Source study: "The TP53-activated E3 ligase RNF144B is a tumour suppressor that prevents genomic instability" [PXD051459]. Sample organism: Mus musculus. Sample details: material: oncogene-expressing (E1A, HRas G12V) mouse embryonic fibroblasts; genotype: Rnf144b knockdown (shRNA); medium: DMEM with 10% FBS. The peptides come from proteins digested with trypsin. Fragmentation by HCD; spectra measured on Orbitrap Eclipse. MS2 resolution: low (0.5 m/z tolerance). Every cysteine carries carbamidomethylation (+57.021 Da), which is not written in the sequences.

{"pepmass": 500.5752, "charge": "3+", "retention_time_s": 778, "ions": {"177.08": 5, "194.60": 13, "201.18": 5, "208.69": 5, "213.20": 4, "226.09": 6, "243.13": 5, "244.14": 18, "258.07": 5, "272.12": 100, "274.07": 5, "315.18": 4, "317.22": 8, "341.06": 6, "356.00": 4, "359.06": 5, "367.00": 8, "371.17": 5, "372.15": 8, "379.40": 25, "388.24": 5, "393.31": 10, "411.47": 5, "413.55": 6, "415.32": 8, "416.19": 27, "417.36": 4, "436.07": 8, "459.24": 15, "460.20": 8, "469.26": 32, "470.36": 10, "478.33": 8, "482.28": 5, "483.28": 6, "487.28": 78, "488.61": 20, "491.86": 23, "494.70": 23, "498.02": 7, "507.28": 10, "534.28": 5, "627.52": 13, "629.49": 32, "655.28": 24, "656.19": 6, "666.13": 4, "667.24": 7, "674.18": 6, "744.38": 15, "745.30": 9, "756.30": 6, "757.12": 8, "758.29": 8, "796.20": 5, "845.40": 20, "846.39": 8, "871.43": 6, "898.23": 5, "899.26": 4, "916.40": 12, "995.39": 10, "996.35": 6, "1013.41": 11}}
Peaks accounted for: 372.15: y3, 469.26: y4, 629.49: y5, 315.18: y5^2+, 744.38: y6, 845.40: y7, 916.40: y8, 317.22: b2, 416.19: b3, 208.69: b3^2+, 487.28: b4, 244.14: b4^2+, 655.28: b6, 756.30: b7, 871.43: b8, 436.07: b8^2+, 388.24: a3, 507.28: y9^2+ or b9-H2O^2+, 1013.41: y9 or b9-H2O, 494.70: p-H2O^3+, 417.36: b3 iso1, 470.36: y4 iso1, 656.19: b6 iso1, 745.30: y6 iso1, 846.39: y7 iso1
Peptide: RCVAPATDCPPQK
How sure: confident
Modified residues: only the fixed ones
Calculated monoisotopic mass: 1498.7021 Da
Bond coverage: 9 of 12
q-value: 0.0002
Protein's organism: Mus musculus
Neutral mass: 1498.704 Da